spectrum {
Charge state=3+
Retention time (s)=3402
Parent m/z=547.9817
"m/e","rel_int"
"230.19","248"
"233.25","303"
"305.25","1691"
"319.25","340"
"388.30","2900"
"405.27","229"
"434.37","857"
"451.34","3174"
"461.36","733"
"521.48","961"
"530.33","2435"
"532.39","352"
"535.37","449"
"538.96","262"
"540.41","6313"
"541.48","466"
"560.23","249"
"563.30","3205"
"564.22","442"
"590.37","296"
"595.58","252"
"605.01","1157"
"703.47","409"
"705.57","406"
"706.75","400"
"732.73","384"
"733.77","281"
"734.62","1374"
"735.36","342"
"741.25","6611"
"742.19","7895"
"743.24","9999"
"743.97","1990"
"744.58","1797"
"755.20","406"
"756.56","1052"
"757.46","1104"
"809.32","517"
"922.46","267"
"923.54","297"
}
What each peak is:
y6++	540.41
y7++	605.01
b1+	434.37
b2+	563.30
b4+	809.32
b4++	405.27
b5+	922.46
b7++	734.62
y2-NH3+	590.37
y3-NH3+	703.47
a2+	535.37
b2+ iso1	564.22
Candidates, best first:
* (+304.21)-EEPC(+45.99)LLK(+304.21)R (confidence 99%)
Modifications: a TMTpro tag on the N-terminus, methylthio (MMTS) blocking on C4 and a TMTpro tag on K7
Molecular formula: C59[13C]14H126N14[15N]4O19S2
Theoretical neutral mass: 1640.9239 Da
Backbone bonds with an ion: 5 of 7
Precursor neutral mass: 1640.923 Da
Residues the ladder does not order: P3-C4, L6-K7

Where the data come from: The sample is from Homo sapiens. Conditions of this sample: strain: neuroblastoma cell line expressing inducible ALK-BirA*; material: cells; extract: streptavidin pull-down of biotinylated proteins. The proteins were cleaved with trypsin. Fragmentation: CID; instrument: Orbitrap Fusion Lumos. Fragment masses are of low resolution, good to about 0.5 m/z.